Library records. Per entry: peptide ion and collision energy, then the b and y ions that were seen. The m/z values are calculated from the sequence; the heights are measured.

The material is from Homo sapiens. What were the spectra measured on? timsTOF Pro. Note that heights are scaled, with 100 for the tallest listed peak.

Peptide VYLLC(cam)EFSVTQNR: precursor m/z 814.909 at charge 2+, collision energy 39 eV
263.14  44% b2
289.16  32% y2
376.22  73% b3
417.22  21% y3
489.31  17% b4
518.27  53% y4
617.34  23% y5
649.34  16% b5
704.37  98% y6
778.38  25% b6
851.44  100% y7
925.45  13% b7
980.48  88% y8
1012.48  6% b8
1140.51  66% y9
1212.60  12% b10
1253.59  61% y10
1366.68  17% y11
1529.74  18% y12

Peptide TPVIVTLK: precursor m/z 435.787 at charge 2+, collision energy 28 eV
260.20  56% y2
361.24  35% y3
411.26  48% b4
460.31  58% y4
510.33  37% b5
573.40  67% y5
672.47  100% y6
769.52  43% y7

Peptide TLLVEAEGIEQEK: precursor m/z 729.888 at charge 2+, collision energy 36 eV
215.14  100% b2
276.16  61% y2
404.21  29% y3
427.29  24% b4
533.26  45% y4
627.37  42% b6
646.34  17% y5
703.36  44% y6
756.41  38% b7
813.44  29% b8
832.40  40% y7
903.44  25% y8
1032.48  35% y9
1131.55  71% y10
1244.64  22% y11

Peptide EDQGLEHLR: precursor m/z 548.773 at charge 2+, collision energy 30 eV
288.20  51% y2
425.26  59% y3
430.16  32% b4
543.24  30% b5
554.30  50% y4
667.39  66% y5
724.41  100% y6
809.34  24% b7
852.47  37% y7
922.43  34% b8
967.50  11% y8

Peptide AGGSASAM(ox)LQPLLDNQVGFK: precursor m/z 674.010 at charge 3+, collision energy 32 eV
351.20  86% y3
431.19  32% b6
502.23  75% b7
565.81  86% y10^2
578.33  20% y5
649.26  64% b8
692.37  100% y6
759.90  54% y13^2
762.35  39% b9
807.40  57% y7
874.46  89% y16^2
890.40  54% b10
920.48  70% y8
987.46  35% b11
1033.57  48% y9
1130.62  43% y10

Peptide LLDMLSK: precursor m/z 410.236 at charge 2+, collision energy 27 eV
234.14  91% y2
342.20  84% b3
347.23  8% y3
478.27  19% y4
593.30  100% y5
706.38  70% y6

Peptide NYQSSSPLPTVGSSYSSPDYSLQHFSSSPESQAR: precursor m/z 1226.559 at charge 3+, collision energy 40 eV
406.17  100% b3
667.27  62% b6
861.41  53% y8
862.41  46% y15^2
877.41  58% b8
1095.51  56% y10
1252.55  56% y23^2
1401.14  61% y26^2
1405.66  15% b14

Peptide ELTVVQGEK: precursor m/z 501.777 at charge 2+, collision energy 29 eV
333.18  98% y3
461.24  5% y4
560.30  80% y5
659.37  100% y6
760.42  36% y7
873.50  53% y8

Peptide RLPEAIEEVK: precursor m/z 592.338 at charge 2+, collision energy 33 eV
270.19  26% b2
375.22  23% y3
496.29  42% b4
504.27  21% y4
567.32  100% b5
617.35  15% y5
680.41  72% b6
809.45  54% b7
817.43  15% y7
914.48  28% y8
938.49  95% b8
1027.57  5% y9
1037.56  38% b9

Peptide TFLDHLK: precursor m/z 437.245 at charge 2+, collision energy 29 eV
249.12  30% b2
397.26  100% y3
477.23  50% b4
512.28  41% y4
625.37  11% y5
772.44  19% y6

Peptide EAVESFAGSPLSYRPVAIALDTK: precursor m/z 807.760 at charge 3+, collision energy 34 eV
201.09  65% b2
300.16  40% b3
363.19  62% y3
429.20  78% b4
476.27  55% y4
516.23  54% b5
547.31  43% y5
660.39  41% y6
663.30  22% b6
667.38  54% y12^2
734.34  30% b7
772.45  46% y14^2
791.36  21% b8
815.96  44% y15^2
844.47  90% y16^2
878.39  72% b9
879.99  100% y17^2
927.55  18% y9
953.53  52% y18^2
997.04  68% y19^2
1061.56  67% y20^2

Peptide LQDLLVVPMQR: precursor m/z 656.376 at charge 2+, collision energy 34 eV
242.15  31% b2
357.18  26% b3
470.26  58% b4
531.27  100% y4
583.34  22% b5
630.34  21% y5
682.41  26% b6
729.41  50% y6
781.48  8% b7
842.49  39% y7
878.53  16% b8
955.58  44% y8
1070.60  35% y9

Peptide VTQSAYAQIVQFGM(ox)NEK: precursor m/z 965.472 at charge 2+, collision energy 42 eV
487.25  26% b5
594.26  100% y5
650.31  71% b6
721.35  70% b7
741.32  64% y6
849.41  91% b8
869.38  67% y7
962.49  46% b9
968.45  48% y8
1061.56  47% b10
1081.53  100% y9
1189.62  88% b11
1209.59  59% y10
1280.63  99% y11
1443.69  22% y12